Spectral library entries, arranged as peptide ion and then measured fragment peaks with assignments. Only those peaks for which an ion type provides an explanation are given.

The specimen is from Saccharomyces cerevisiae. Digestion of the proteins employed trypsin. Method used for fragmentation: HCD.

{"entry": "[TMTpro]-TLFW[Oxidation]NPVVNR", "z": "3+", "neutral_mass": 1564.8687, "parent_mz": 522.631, "msms": [[120.081, 40, "F immonium"], [159.092, 10, "W immonium"], [169.134, 10, "int PV-CO"], [175.119, 13, "y(1)"], [197.128, 8, "int PV"], [272.135, 7, "y(2)-NH3"], [289.162, 9, "y(2)"], [292.679, 16, "y(5)++"], [296.196, 4, "int PVV"], [305.215, 8, "whole tag"], [311.172, 4, "int NPV"], [317.125, 6, "int W[Oxidation]N"], [371.204, 3, "y(3)-NH3"], [388.230, 28, "y(3)"], [406.262, 28, "b(1)"], [487.299, 22, "y(4)"], [491.352, 6, "a(2)"], [501.336, 8, "b(2)-H2O"], [519.347, 60, "b(2)"], [567.324, 7, "y(5)-NH3"], [584.351, 94, "y(5)"], [638.420, 25, "a(3)"], [666.415, 100, "b(3)"], [681.367, 4, "y(6)-NH3"], [698.394, 37, "y(6)"], [868.488, 13, "b(4)"], [900.467, 6, "y(7)"], [982.531, 7, "b(5)"]]}
Match confidence: 0.90

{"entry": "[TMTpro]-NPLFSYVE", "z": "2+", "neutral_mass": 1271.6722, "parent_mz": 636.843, "msms": [[120.081, 18, "F immonium"], [136.075, 58, "Y immonium"], [148.060, 10, "y(1)"], [183.149, 2, "int PL-CO"], [207.112, 2, "int FS-CO"], [211.143, 2, "int PL"], [217.097, 5, "int FS-H2O"], [223.107, 8, "int SY-CO"], [229.118, 1, "y(2)-H2O"], [235.107, 3, "int FS"], [235.144, 8, "int YV-CO"], [247.128, 15, "y(2)"], [251.102, 4, "int SY"], [263.139, 3, "int YV"], [305.214, 3, "whole tag"], [391.262, 3, "a(1)"], [419.257, 100, "b(1)"], [516.310, 10, "b(2)"], [601.399, 10, "a(3)"], [629.394, 49, "b(3)"], [748.467, 6, "a(4)"], [776.462, 19, "b(4)"], [835.499, 3, "a(5)"], [845.484, 47, "b(5)-H2O"], [863.494, 26, "b(5)"], [998.562, 4, "a(6)"], [1008.546, 7, "b(6)-H2O"], [1026.557, 4, "b(6)"]]}
Match confidence: 0.99

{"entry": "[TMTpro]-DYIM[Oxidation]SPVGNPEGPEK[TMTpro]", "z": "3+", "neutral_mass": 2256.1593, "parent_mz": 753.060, "msms": [[169.133, 23, "int PV-CO"], [197.128, 6, "int PV"], [199.107, 20, "int PE-CO"], [227.102, 27, "int PE"], [254.150, 6, "int PVG"], [284.124, 20, "int PEG"], [284.160, 4, "int SPV"], [305.214, 8, "whole tag"], [330.206, 7, "y(3)-H2O++"], [339.211, 22, "y(3)++"], [367.722, 8, "y(4)++"], [368.192, 14, "int PVGN"], [420.241, 28, "b(1)"], [451.320, 42, "y(1)"], [471.764, 11, "y(6)-H2O++"], [480.769, 38, "y(6)++"], [555.310, 6, "a(2)"], [562.352, 8, "y(2)-H2O"], [580.362, 15, "y(2)"], [583.304, 38, "b(2)"], [668.394, 14, "a(3)"], [677.415, 57, "y(3)"], [696.388, 73, "b(3)"], [734.436, 100, "y(4)"], [779.425, 18, "b(4)-CH4SO"], [843.423, 38, "b(4)"], [845.468, 14, "y(5)-H2O"], [863.478, 16, "y(5)"], [866.456, 21, "b(5)-CH4SO"], [902.459, 8, "a(5)"], [912.444, 24, "b(5)-H2O"], [930.454, 68, "b(5)"], [942.520, 4, "y(6)-H2O"], [960.531, 60, "y(6)"], [1062.579, 8, "b(7)-CH4SO"], [1098.580, 5, "a(7)"], [1126.576, 15, "b(7)"], [1131.593, 5, "y(8)"], [1183.597, 12, "b(8)"], [1233.642, 11, "b(9)-CH4SO"], [1297.640, 17, "b(9)"]]}
Match confidence: 0.99

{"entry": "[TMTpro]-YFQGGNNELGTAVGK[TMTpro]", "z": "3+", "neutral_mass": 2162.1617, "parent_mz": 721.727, "msms": [[120.080, 5, "F immonium"], [226.081, 5, "int NE-H2O"], [229.092, 6, "int NN"], [244.092, 7, "int NE"], [305.214, 13, "whole tag"], [343.136, 3, "int GGNN"], [440.283, 3, "a(1)"], [451.319, 25, "y(1)"], [468.277, 32, "b(1)"], [508.341, 100, "y(2)"], [587.351, 5, "a(2)"], [607.409, 54, "y(3)"], [615.346, 31, "b(2)"], [678.447, 19, "y(4)"], [743.404, 46, "b(3)"], [779.495, 6, "y(5)"], [800.426, 15, "b(4)"], [818.505, 6, "y(6)-H2O"], [836.515, 15, "y(6)"], [857.448, 15, "b(5)"], [949.600, 6, "y(7)"], [971.490, 16, "b(6)"], [1085.533, 9, "b(7)"], [1086.534, 10, "b(7) iso1"], [1186.581, 3, "a(8)"], [1187.584, 4, "a(8) iso1"], [1197.550, 5, "b(8)-NH3"], [1214.575, 15, "b(8)"], [1215.578, 21, "b(8) iso1"], [1327.656, 4, "b(9)"]]}
Match confidence: 0.99

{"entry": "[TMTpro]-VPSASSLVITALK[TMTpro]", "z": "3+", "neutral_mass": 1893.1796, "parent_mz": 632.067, "msms": [[197.128, 9, "int IT-H2O"], [215.138, 5, "int IT"], [305.214, 12, "whole tag"], [376.287, 5, "a(1)"], [404.283, 61, "b(1)"], [451.320, 100, "y(1)"], [564.404, 93, "y(2)"], [570.357, 11, "b(3)-H2O"], [588.368, 14, "b(3)"], [626.061, 12, "prec-H2O+++"], [635.441, 47, "y(3)"], [659.404, 20, "b(4)"], [728.427, 16, "b(5)-H2O"], [736.489, 62, "y(4)"], [746.437, 9, "b(5)"], [815.458, 91, "b(6)-H2O"], [833.469, 53, "b(6)"], [849.572, 28, "y(5)"], [918.558, 7, "a(7)"], [928.541, 11, "b(7)-H2O"], [946.552, 53, "b(7)"], [948.643, 8, "y(6)"], [1045.621, 26, "b(8)"]]}
Match confidence: 0.99